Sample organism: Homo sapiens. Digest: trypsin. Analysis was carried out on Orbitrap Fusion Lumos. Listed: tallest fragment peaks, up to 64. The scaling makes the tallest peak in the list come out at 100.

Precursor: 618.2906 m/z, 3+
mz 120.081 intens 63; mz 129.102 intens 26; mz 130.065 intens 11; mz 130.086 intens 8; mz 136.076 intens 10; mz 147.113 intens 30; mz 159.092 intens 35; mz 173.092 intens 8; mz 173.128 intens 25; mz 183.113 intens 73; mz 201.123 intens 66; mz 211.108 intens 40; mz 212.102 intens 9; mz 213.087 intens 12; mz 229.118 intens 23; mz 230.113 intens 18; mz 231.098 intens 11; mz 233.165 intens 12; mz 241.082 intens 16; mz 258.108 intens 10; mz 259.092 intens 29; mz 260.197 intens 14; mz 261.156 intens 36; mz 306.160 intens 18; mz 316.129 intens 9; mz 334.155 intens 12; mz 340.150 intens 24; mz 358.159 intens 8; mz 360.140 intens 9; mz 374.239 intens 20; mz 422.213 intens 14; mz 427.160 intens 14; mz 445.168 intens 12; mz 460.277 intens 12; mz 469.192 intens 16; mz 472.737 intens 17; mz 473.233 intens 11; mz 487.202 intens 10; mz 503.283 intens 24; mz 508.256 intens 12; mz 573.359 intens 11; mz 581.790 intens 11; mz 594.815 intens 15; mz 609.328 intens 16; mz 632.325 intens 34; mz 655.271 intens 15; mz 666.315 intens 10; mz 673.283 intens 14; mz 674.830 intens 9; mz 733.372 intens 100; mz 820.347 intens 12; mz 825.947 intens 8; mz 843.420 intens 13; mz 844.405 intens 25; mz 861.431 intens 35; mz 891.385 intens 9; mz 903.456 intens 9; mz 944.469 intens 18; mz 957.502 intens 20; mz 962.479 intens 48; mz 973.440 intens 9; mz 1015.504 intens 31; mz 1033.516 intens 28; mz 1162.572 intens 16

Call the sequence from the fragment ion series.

Neutral mass 1851.850 Da (precursor m/z 618.2906, 3+).

y series | from C-terminus | start H2O + H+ (19.018):
y1 147.113: +128.095 = K
y2 261.156: +114.043 = N
y3 374.239: +113.083 = L/I
y4 503.283: +129.044 = E
y5 632.325: +129.042 = E
y6 733.372: +101.047 = T
y7 861.431: +128.059 = Q
y8 962.479: +101.048 = T
y9 1033.516: +71.037 = A
MH+ exceeds the last y ion by 819.34, corresponding to a stretch that the mass alone does not identify

b series, read from the N-terminus, beginning at a proton (1.007):
b2 229.118: +228.111 = possibly D + L/I, or E + V, or M + P (order not shown)
b3 358.159: +129.041 = E
b4 487.202: +129.043 = maybe E
b5 673.283: +186.081 = W
b6 820.347: +147.064 = F
b7 891.385: +71.038 = A

Putting the steps together: <gap 228.111>E<gap 129.043>WFATQTEELNK. This is not a full sequence. L stands for leucine or isoleucine, which have the same mass.

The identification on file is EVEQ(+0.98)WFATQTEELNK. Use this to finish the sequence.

228.111 Da is EV, whose residues add up to 228.111.
129.043 Da is Q(+0.98), whose residues add up to 129.043.
The whole peptide comes to 1851.853 Da, against 1851.850 measured.

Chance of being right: 99%
Fragment assignments: 120.08 immonium F | 129.10 y1-H2O | 130.09 y1-NH3 | 147.11 y1 | 159.09 immonium W | 173.09 internal AT | 201.12 a2 | 211.11 b2-H2O | 212.10 internal TQ-H2O | 213.09 internal TE-H2O | 229.12 b2 | 230.11 internal TQ | 231.10 internal TE | 241.08 internal EQ(+0.98)-H2O | 259.09 internal EQ(+0.98) | 261.16 y2 | 306.16 internal WF-CO | 316.13 internal Q(+0.98)W | 334.16 internal WF | 340.15 b3-H2O | 358.16 b3 | 360.14 internal TEE | 374.24 y3 | 422.21 y7-H2O^2+ | 427.16 internal EQ(+0.98)W-H2O | 445.17 internal EQ(+0.98)W | 469.19 b4-H2O | 472.74 y8-H2O^2+ | 473.23 y8-NH3^2+ | 487.20 b4 | 503.28 y4 | 508.26 y9-H2O^2+ | 581.79 y10-H2O^2+ | 632.33 y5 | 655.27 b5-H2O | 673.28 b5 | 674.83 y11-H2O^2+ | 733.37 y6 | 820.35 b6 | 843.42 y7-H2O | 844.41 y7-NH3 | 861.43 y7 | 891.39 b7 | 944.47 y8-H2O | 962.48 y8 | 1015.50 y9-H2O | 1033.52 y9 | 1162.57 y10-H2O